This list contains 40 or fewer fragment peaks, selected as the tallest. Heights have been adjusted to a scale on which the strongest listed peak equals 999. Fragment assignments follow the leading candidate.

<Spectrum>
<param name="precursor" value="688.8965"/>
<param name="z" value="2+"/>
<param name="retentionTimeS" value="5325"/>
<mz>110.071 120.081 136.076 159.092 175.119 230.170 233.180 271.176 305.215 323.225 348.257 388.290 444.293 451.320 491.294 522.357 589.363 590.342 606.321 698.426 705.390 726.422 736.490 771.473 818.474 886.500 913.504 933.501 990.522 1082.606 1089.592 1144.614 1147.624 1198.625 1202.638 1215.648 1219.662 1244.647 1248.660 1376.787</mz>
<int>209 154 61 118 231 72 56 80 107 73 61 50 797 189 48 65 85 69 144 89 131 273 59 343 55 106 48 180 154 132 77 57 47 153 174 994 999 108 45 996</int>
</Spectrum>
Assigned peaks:
- 159.092: W immonium
- 175.119: y_1
- 271.176: y_2-NH3
- 305.215: cleaved tag
- 444.293: y_4
- 491.294: b_1
- 606.321: b_2
- 705.390: b_3
- 771.473: y_7
- 818.474: b_4
- 886.500: y_8
- 933.501: b_5
- 990.522: b_6
- 1089.592: b_7
- 1376.787: precursor
Potential peptides: {"(+304.21)-WDVLDGVIR": "high, 99%"}
Elemental formula: C57[13C]7H102N14[15N]2O17
Theoretical neutral mass: 1375.7784 Da
Explained intensity: 45%
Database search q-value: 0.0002
Organism: Rattus norvegicus
Measured neutral mass: 1375.778 Da

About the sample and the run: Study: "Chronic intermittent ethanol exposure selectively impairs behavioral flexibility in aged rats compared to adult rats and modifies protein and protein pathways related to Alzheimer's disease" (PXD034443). The sample was prepared from Rattus norvegicus. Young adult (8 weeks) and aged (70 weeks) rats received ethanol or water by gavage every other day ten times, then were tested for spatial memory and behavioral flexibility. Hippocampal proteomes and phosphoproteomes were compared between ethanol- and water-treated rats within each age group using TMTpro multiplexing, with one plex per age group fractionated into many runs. Recorded for this sample: material: hippocampus; time: aged (70 weeks old at start); tmt mix: ethanol gavage and water gavage rats; fraction: 7. Digestion of the proteins employed trypsin. Spectra were acquired on Q Exactive HF.